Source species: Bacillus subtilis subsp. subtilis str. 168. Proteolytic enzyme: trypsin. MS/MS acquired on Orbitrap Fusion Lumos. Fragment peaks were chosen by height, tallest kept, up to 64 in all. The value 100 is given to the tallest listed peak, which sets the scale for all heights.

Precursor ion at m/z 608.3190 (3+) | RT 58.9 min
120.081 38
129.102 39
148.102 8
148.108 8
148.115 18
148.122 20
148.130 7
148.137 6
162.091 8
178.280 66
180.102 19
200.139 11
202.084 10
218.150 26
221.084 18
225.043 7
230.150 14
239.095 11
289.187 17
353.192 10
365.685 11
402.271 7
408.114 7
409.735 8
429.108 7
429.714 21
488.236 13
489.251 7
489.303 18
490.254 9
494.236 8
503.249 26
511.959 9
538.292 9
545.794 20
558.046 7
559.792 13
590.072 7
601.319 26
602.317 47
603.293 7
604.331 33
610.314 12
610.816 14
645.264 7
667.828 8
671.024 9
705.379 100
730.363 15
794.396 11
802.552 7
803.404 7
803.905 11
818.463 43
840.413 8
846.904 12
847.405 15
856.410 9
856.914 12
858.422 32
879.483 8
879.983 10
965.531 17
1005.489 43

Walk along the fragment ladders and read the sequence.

The precursor m/z of 608.3190 at charge 3+ translates to a neutral mass of 1821.935 Da.

y series from the C-terminal end, starting value H2O + H+ (19.018):
y2 218.150: +199.132 = a gap that fits A + K (order open)
y3 289.187: +71.037 = A
y4 402.271: +113.084 = L/I
y5 489.303: +87.032 = S
y6 604.331: +115.028 = D
y7 705.379: +101.048 = T
y8 818.463: +113.084 = L/I
y9 965.531: +147.068 = F
The last y ion falls 857.41 short of MH+, which corresponds to residues not identified by this step

Reading from the N-terminal end, the b series starts at a proton (1.007):
b2 230.150: +229.143 = a gap that fits K + T (order open)
b4 488.236: +258.086 = possibly E + E
b5 601.319: +113.083 = L/I
b6 730.363: +129.044 = E
b7 858.422: +128.059 = Q
b8 1005.489: +147.067 = F

Result: [gap 229.143][gap 258.086]LEQFLTDSLA[gap 199.132], incomplete where a mass is shown. L stands for leucine or isoleucine, which have the same mass.

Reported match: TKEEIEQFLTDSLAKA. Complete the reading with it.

The gap of 229.143 is TK, calculated 229.143.
The gap of 258.086 is EE, calculated 258.085.
The gap of 199.132 is KA, calculated 199.132.
The whole peptide comes to 1821.936 Da, against 1821.935 measured.

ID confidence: 99%
Matched peaks:
  218.150 y2
  289.187 y3
  402.271 y4
  489.303 y5
  604.331 y6
  705.379 y7
  353.192 y7^2
  818.463 y8
  409.735 y8^2
  965.531 y9
  230.150 b2
  180.102 b3^2
  488.236 b4
  601.319 b5
  730.363 b6
  365.685 b6^2
  858.422 b7
  429.714 b7^2
  1005.489 b8
  503.249 b8^2
  559.792 b9^2
  610.314 b10^2
  667.828 b11^2
  803.404 b14^2
  200.139 y2-H2O
  538.292 y10-H2O^2
  840.413 b7-H2O
  794.396 b14-H2O^2
  602.317 prec-H2O^3
  120.081 Imm-F
  610.816 b10^2 13C
  803.905 b14^2 13C